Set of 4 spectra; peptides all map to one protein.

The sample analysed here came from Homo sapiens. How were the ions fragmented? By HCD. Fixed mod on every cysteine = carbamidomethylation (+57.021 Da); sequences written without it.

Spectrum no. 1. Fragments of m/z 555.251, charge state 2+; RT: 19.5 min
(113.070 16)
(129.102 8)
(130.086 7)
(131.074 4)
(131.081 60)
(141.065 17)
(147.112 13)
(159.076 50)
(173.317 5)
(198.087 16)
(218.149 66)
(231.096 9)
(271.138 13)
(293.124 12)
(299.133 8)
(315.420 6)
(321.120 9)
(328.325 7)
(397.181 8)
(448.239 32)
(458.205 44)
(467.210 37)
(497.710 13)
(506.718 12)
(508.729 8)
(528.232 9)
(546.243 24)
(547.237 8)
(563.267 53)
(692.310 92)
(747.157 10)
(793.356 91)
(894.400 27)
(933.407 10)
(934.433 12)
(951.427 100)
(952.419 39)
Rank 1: GTGTTEDTEAK
Match probability: 99%
Ions assigned: y1 147.11, y2 218.15, y4 448.24, y5 563.27, y6 692.31, y7 793.36, y7(2+) 397.18, y8 894.40, y9 951.43, b2 159.08, b6 547.24, y1-H2O 129.10, y1-NH3 130.09, y9-H2O 933.41, y9-H2O(2+) 467.21, b2-H2O 141.07, b3-H2O 198.09, b4-H2O 299.13, a2 131.08, precursor-H2O(2+) 546.24, internal TE 231.10

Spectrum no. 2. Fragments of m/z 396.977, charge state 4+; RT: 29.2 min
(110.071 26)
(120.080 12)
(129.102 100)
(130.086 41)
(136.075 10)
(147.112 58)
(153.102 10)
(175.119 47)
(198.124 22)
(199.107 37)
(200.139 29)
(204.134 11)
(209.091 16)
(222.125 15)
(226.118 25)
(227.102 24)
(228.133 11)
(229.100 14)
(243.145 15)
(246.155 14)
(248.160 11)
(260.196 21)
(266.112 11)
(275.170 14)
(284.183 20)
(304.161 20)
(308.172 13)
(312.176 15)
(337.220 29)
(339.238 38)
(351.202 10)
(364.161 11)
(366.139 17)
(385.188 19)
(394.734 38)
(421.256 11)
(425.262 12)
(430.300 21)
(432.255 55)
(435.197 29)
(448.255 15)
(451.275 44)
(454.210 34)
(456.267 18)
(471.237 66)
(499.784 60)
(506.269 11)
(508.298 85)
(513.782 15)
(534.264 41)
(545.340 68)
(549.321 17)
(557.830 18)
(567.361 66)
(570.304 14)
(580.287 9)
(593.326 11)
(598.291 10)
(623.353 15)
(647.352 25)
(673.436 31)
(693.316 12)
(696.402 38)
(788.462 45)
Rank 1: NKPMVNLDKLKER
Match probability: 99%
Ions assigned: y1 175.12, y2 304.16, y3 432.26, y4 545.34, y5 673.44, y5(2+) 337.22, y6 788.46, y6(2+) 394.73, y7(2+) 451.28, y8(2+) 508.30, y9(2+) 557.83, y10(2+) 623.35, y11(3+) 448.26, b2 243.15, b4 471.24, b5 570.30, y8-NH3(2+) 499.78, y9-NH3(2+) 549.32, b2-NH3 226.12, b4-NH3 454.21, internal NL-CO 200.14, internal NL 228.13, internal PM 229.10

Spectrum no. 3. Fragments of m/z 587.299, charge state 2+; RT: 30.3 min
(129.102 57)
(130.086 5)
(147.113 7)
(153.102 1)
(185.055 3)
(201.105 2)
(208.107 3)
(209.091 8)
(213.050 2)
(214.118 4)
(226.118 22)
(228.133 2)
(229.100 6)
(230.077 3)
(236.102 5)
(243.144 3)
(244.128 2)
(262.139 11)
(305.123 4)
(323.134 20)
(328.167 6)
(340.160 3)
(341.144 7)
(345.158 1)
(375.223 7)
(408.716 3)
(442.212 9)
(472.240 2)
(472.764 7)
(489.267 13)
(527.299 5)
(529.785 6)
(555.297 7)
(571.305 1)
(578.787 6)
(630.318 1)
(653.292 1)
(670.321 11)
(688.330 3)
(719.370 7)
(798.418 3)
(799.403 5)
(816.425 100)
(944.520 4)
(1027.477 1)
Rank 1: DNKPMVNLDK
Match probability: 99%
Ions assigned: y1 147.11, y2 262.14, y3 375.22, y4 489.27, y6 719.37, y7 816.43, y7(2+) 408.72, y8 944.52, y8(2+) 472.76, y9(2+) 529.79, b2 230.08, b9 1027.48, y1-H2O 129.10, y1-NH3 130.09, y2-H2O 244.13, y4-NH3 472.24, y5-NH3 571.31, y7-H2O 798.42, y7-NH3 799.40, b2-NH3 213.05, b3-H2O 340.16, b3-NH3 341.14, precursor-NH3(2+) 578.79, internal PM-CO 201.11, internal VN 214.12, internal NL 228.13, internal PM 229.10, internal NK 243.14, internal PMV 328.17, internal MVN 345.16, internal PMVN 442.21, internal PMVNL 555.30, internal PMVNLD 670.32

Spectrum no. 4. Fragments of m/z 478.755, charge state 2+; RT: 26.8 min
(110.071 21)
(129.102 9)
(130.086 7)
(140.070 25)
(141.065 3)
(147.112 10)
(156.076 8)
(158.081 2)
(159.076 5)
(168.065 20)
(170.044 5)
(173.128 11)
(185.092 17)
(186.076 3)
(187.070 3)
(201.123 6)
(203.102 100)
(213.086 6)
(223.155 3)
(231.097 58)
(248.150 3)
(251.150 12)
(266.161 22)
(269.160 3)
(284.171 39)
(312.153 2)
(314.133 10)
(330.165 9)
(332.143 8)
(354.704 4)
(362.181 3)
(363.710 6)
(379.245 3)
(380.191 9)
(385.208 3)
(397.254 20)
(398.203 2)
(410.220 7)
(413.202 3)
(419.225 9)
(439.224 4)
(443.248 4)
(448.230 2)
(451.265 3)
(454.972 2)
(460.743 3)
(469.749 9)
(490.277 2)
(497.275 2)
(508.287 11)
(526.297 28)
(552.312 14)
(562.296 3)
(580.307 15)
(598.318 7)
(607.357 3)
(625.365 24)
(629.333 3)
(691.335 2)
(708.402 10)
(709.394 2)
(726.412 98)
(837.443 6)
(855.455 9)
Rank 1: TETVELHK
Match probability: 99%
Ions assigned: y1 147.11, y2 284.17, y3 397.25, y4 526.30, y5 625.37, y6 726.41, y6(2+) 363.71, y7 855.46, b2 231.10, b3 332.14, y1-H2O 129.10, y1-NH3 130.09, y2-H2O 266.16, y3-H2O 379.25, y4-H2O 508.29, y5-H2O 607.36, y6-H2O 708.40, y6-H2O(2+) 354.70, y7-H2O 837.44, y7-H2O(2+) 419.23, b2-H2O 213.09, b3-H2O 314.13, b4-H2O 413.20, a2 203.10, precursor-H2O(2+) 469.75, internal TV-CO 173.13, internal TV 201.12, internal LH-CO 223.16, internal LH 251.15, internal ETV-H2O 312.15, internal ETV 330.17, internal ELH-H2O 362.18, internal ELH 380.19, internal TVEL 443.25, immonium H 110.07

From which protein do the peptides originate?
SAP domain-containing ribonucleoprotein (SARNP, P82979).

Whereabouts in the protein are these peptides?
TETVELHK (3-10), DNKPMVNLDK (140-149), NKPMVNLDKLKER (141-153), GTGTTEDTEAK (189-199).

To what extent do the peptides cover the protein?
16% of the sequence (33 out of 210 residues).